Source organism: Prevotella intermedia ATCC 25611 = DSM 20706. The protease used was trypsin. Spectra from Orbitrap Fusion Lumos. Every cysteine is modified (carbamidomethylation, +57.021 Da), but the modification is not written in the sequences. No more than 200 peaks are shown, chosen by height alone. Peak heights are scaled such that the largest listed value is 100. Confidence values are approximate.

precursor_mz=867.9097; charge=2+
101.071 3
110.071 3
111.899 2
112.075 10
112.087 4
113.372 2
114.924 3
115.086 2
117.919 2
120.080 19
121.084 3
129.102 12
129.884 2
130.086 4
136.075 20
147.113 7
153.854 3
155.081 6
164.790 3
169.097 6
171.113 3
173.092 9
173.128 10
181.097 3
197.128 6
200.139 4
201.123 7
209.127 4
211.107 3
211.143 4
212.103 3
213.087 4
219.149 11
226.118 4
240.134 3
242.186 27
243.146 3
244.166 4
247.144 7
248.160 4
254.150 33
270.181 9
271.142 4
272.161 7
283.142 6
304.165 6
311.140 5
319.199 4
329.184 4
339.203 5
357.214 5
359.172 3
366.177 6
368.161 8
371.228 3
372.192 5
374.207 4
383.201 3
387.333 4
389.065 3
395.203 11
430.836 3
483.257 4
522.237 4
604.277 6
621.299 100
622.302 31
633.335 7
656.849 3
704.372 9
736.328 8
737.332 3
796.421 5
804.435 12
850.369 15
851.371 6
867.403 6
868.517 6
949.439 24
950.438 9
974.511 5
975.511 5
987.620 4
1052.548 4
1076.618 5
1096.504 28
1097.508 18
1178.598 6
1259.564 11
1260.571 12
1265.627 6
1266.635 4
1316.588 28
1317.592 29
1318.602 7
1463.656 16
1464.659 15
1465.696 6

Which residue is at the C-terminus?
Glycine, written G.

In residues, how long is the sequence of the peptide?
15 residues in total.

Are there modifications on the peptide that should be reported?
None to report.

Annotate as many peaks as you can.
395.20 (y(3)), 621.30 (y(5)), 736.33 (y(6)), 850.37 (y(7)), 949.44 (y(8)), 1096.50 (y(9)), 1259.56 (y(10)), 1316.59 (y(11)), 1463.66 (y(12)), 173.09 (b(2)), 272.16 (b(3)), 604.28 (y(5)-NH3), 155.08 (b(2)-H2O), 254.15 (b(3)-H2O), 244.17 (a(3)), 173.13 (int TV-CO), 201.12 (int TV), 213.09 (int DP), 219.15 (int VF-CO), 247.14 (int VF), 283.14 (int YF-CO), 304.17 (int VFG), 311.14 (int YF), 368.16 (int FGY), 383.20 (int PER), 112.09 (immonium R-NH3), 120.08 (immonium F), 136.08 (immonium Y), 121.08 (immonium F iso1), 622.30 (y(5) iso1), 737.33 (y(6) iso1), 851.37 (y(7) iso1), 950.44 (y(8) iso1), 1097.51 (y(9) iso1), 1260.57 (y(10) iso1), 1317.59 (y(11) iso1), 1318.60 (y(11) iso2), 1464.66 (y(12) iso1)

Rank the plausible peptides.
ATVFGYFVNDPERYG
Match confidence: firm, 99%

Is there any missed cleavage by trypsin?
1, namely after R13.